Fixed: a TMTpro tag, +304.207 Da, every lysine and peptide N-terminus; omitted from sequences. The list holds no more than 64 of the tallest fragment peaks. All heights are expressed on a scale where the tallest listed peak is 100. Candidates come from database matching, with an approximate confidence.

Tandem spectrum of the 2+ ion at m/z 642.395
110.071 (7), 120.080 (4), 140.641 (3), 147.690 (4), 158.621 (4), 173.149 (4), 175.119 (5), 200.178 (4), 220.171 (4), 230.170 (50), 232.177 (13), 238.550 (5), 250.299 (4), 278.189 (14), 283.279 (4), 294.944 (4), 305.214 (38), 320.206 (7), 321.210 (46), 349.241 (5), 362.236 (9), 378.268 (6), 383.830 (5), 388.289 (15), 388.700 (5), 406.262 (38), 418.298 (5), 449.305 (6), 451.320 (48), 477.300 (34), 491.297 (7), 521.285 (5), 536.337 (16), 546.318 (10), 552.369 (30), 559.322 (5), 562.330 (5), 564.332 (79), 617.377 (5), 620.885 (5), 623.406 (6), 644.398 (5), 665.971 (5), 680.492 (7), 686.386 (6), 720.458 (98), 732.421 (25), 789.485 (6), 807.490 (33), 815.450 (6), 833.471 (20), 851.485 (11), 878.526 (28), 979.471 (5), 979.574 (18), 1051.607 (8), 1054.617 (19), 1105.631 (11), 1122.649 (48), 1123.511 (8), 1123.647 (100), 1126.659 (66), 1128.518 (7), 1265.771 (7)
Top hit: TASPATK, probability 70%
Neutral mass: 1282.775 Da
Peak labels: cleaved tag = 305.214, a1 = 378.268, b1 = 406.262, a2 = 449.305, y1 = 451.320, b2 = 477.300, a3 = 536.337, b3-H2O = 546.318, y2 = 552.369, b3 = 564.332, y3 = 623.406, y4 = 720.458, b5 = 732.421, y5-H2O = 789.485, y5 = 807.490, b6 = 833.471, y6 = 878.526

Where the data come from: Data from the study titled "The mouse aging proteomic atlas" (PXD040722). Taxon: Mus musculus. Recorded for this sample: strain: C57BL/6J; genotype: wild type; mixed in run: ages 6, 15, 24 and 30 months. Digested with trypsin. The peptides were measured on Orbitrap Fusion Lumos.